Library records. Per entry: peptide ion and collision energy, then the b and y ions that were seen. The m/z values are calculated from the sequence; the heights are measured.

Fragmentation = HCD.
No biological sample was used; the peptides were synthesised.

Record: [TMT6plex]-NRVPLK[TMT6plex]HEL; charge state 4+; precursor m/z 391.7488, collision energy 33
132.10/9 "y1"
250.66/11 "b2 2+"
300.19/8 "b3 2+"
344.21/2 "b1"
348.72/3 "b4 2+"
389.60/100 "b6 3+"
398.20/4 "y3"
405.26/5 "b5 2+"
435.28/91 "b7 3+"
478.30/13 "b8 3+"
483.30/11 "y6 2+"
583.89/13 "b6 2+"

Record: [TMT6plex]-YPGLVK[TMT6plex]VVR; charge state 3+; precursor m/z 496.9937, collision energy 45
175.12/100 "y1"
274.19/8 "y2"
373.26/8 "y3"
393.23/72 "b1"
490.29/3 "b2"
500.35/6 "y7 2+"
547.31/53 "b3"
548.87/69 "y8 2+"
558.86/33 "b6 2+"
608.40/6 "b7 2+"
657.93/3 "b8 2+"
660.39/42 "b4"
730.51/6 "y4"
759.46/14 "b5"
829.58/6 "y5"
999.69/11 "y7"
1096.74/25 "y8"

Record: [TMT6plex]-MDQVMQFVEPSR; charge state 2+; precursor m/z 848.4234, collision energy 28
175.12/13 "y1"
359.20/100 "y3"
361.21/28 "b1"
476.24/93 "b2"
488.25/16 "y4"
587.31/9 "y5"
604.30/15 "b3"
703.36/31 "b4"
734.38/15 "y6"
834.41/17 "b5"
862.44/9 "y7"
962.46/23 "b6"
993.48/19 "y8"
1092.55/11 "y9"
1109.53/12 "b7"
1208.60/18 "b8"
1220.61/51 "y10"
1335.64/22 "y11"
1337.64/56 "b9"

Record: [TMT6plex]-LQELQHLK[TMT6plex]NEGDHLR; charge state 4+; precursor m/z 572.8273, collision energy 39
175.12/42 "y1"
213.13/1 "y3 2+"
288.20/7 "y2"
343.25/25 "b1"
425.26/60 "y3"
471.31/41 "b2"
483.27/11 "y10 3+"
489.78/13 "b6 2+"
521.65/5 "b9 3+"
546.32/5 "b7 2+"
564.67/2 "b10 3+"
583.67/2 "b11 3+"
597.31/18 "y5"
599.33/52 "y8 2+"
600.36/100 "b3"
622.02/10 "b12 3+"
655.87/45 "y9 2+"
667.70/2 "b13 3+"
705.40/3 "b14 3+"
713.44/36 "b4"
724.40/36 "y10 2+"
726.35/4 "y6"
788.43/7 "y11 2+"
840.40/9 "y7"
841.50/33 "b5"
844.97/2 "y12 2+"
909.49/2 "y13 2+"
932.52/1 "b12 2+"

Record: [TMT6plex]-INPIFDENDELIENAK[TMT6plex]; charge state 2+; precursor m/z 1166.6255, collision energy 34
343.25/63 "b1"
376.28/40 "y1"
447.31/24 "y2"
457.30/100 "b2"
554.35/15 "b3"
561.36/37 "y3"
667.43/32 "b4"
690.40/39 "y4"
803.48/18 "y5"
814.50/18 "b5"
916.57/13 "y6"
929.53/31 "b6"
938.48/2 "y14 2+"
1045.61/15 "y7"
1058.57/5 "b7"
1160.64/5 "y8"
1172.61/3 "b8"
1274.68/5 "y9"
1287.64/10 "b9"
1403.72/8 "y10"
1416.68/3 "b10"
1518.75/5 "y11"
1529.77/3 "b11"
1642.85/2 "b12"
1665.82/5 "y12"

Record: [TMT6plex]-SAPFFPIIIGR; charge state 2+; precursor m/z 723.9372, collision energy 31
175.12/17 "y1"
232.14/5 "y2"
317.20/35 "b1"
345.22/5 "y3"
388.24/70 "b2"
458.31/5 "y4"
485.29/1 "b3"
530.32/1 "y9 2+"
565.84/2 "y10 2+"
632.36/13 "b4"
668.45/23 "y6"
779.43/46 "b5"
815.51/9 "y7"
962.58/6 "y8"
989.57/25 "b7"
1059.64/100 "y9"
1102.65/15 "b8"
1130.67/29 "y10"
1272.76/7 "b10"

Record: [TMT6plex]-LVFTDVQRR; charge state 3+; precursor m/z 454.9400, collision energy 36
166.11/2 "y2 2+"
175.12/39 "y1"
230.14/4 "y3 2+"
279.68/100 "y4 2+"
331.22/2 "y2"
337.19/4 "y5 2+"
343.25/45 "b1"
387.71/2 "y6 2+"
442.32/65 "b2"
459.28/4 "y3"
461.25/6 "y7 2+"
510.78/13 "y8 2+"
558.35/6 "y4"
589.39/23 "b3"
594.85/5 "b8 2+"
673.37/2 "y5"
690.44/6 "b4"
774.42/3 "y6"
805.47/37 "b5"
921.49/2 "y7"
1020.56/1 "y8"
1032.59/2 "b7"

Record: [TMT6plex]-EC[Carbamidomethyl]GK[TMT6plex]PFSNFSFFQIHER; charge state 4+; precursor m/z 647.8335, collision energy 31
175.12/31 "y1"
221.11/8 "y3 2+"
277.66/6 "y4 2+"
304.16/13 "y2"
359.21/3 "b1"
415.22/23 "y6 2+"
441.22/38 "y3"
442.22/8 "y10 3+"
467.27/78 "b4 2+"
488.75/9 "y7 2+"
532.27/17 "y8 2+"
554.30/41 "y4"
589.33/27 "b6 2+"
632.84/31 "b7 2+"
682.36/54 "y5"
689.86/100 "b8 2+"
763.40/42 "b9 2+"
806.91/78 "b10 2+"
829.43/63 "y6"
880.45/49 "b11 2+"
953.98/17 "b12 2+"
976.50/38 "y7"
1018.01/16 "b13 2+"
1063.53/25 "y8"
1074.55/6 "b14 2+"

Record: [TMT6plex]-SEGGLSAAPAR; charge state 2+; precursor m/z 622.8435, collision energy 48
175.12/100 "y1"
246.16/4 "y2"
317.20/26 "b1"
343.21/33 "y3"
414.25/14 "y4"
446.24/18 "b2"
485.28/9 "y5"
503.27/13 "b3"
560.29/47 "b4"
572.32/7 "y6"
673.37/30 "b5"
685.40/1 "y7"
760.40/38 "b6"
799.44/13 "y9"
831.44/20 "b7"
902.48/7 "b8"
928.48/4 "y10"

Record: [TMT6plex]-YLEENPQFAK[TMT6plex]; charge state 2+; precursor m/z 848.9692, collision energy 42
376.28/43 "y1"
393.23/100 "b1"
447.31/34 "y2"
506.32/46 "b2"
594.38/32 "y3"
635.36/62 "b3"
722.44/6 "y4"
764.40/45 "b4"
819.49/40 "y5"
878.45/39 "b5"
933.54/5 "y6"
975.50/5 "b6"
1062.58/2 "y7"
1103.56/7 "b7"
1191.62/2 "y8"
1250.63/1 "b8"
1304.70/1 "y9"

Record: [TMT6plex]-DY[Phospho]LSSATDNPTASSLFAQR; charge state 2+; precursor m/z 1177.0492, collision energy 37
175.12/69 "y1"
303.18/19 "y2"
345.20/98 "b1"
374.21/31 "y3"
521.28/27 "y4"
588.23/75 "b2"
634.37/19 "y5"
701.31/46 "b3"
704.35/6 "y13 2+"
721.40/15 "y6"
788.34/22 "b4"
808.43/32 "y7"
875.37/11 "b5"
879.47/21 "y8"
946.41/16 "b6"
980.52/11 "y9"
1077.57/74 "y10"
1162.49/61 "b8"
1191.61/100 "y11"
1276.53/37 "b9"
1306.64/12 "y12"
1407.69/13 "y13"
1478.72/12 "y14"
1565.76/14 "y15"
1652.79/16 "y16"

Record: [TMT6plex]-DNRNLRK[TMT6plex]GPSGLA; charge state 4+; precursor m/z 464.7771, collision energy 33
308.17/2 "b3 2+"
345.20/53 "b1"
466.62/2 "y11 3+"
504.64/100 "y12 3+"
551.99/2 "b11 3+"
564.36/1 "y9 2+"
621.38/2 "y10 2+"

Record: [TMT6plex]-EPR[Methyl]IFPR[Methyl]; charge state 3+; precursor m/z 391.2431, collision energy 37
189.13/25 "y1"
217.13/1 "y3 2+"
286.19/22 "y2"
313.69/14 "b3 2+"
358.73/2 "y5 2+"
359.21/69 "b1"
370.24/10 "b4 2+"
407.26/100 "y6 2+"
433.26/24 "y3"
443.77/8 "b5 2+"
456.27/5 "b2"
546.34/33 "y4"
626.38/1 "b3"
739.47/3 "b4"

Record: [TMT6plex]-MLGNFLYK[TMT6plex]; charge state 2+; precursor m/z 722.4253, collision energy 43
361.21/100 "b1"
376.28/62 "y1"
474.29/29 "b2"
531.32/18 "b3"
539.34/47 "y2"
645.36/47 "b4"
652.42/19 "y3"
792.43/31 "b5"
799.49/9 "y4"
905.51/14 "b6"
913.53/3 "y5"
970.56/9 "y6"
1068.57/2 "b7"
1083.64/7 "y7"